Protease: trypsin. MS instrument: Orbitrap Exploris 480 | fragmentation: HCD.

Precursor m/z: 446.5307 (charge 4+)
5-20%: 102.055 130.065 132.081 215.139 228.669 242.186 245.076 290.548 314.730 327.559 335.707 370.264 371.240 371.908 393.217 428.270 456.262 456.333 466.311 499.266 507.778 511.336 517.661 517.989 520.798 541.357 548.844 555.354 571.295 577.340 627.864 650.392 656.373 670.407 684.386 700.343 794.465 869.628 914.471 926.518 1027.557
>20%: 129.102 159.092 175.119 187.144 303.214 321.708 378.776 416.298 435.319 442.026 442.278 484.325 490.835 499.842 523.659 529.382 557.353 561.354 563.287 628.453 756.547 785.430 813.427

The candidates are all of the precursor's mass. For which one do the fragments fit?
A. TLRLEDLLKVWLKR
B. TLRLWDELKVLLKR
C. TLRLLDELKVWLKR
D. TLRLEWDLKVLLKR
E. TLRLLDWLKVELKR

Choose B, TLRLWDELKVLLKR. b and y ions matched: 9 for A, 27 for B, 9 for C, 20 for D and 9 for E.

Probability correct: 0.99
Fragment assignments:
  561.354 y13 3+
  628.453 y5
  523.659 y12 3+
  557.353 y9 2+
  529.382 y4
  187.144 a2
  435.319 y7 2+
  416.298 y3
  490.835 y8-H2O 2+
  159.092 immonium W
  499.842 y8 2+
  378.776 y6 2+
  756.547 y6
  303.214 y2
  484.325 b4
  785.430 b6
  175.119 y1
  442.026 p-H2O 4+
  442.278 p-NH3 4+
  371.240 b3
  571.295 internal-RLWD
  914.471 b7
  1027.557 b8
  215.139 b2
  650.392 y10 2+
  245.076 internal-DE
  242.186 internal-LK
  335.707 b5 2+
  393.217 b6 2+
  627.864 b10 2+
  670.407 b5
  102.055 immonium E
  370.264 y6-NH3 2+
  290.548 y7 3+
  314.730 y5 2+
  371.908 y9 3+
  548.844 y9-NH3 2+
  466.311 b4-H2O
  869.628 y7
  456.333 a4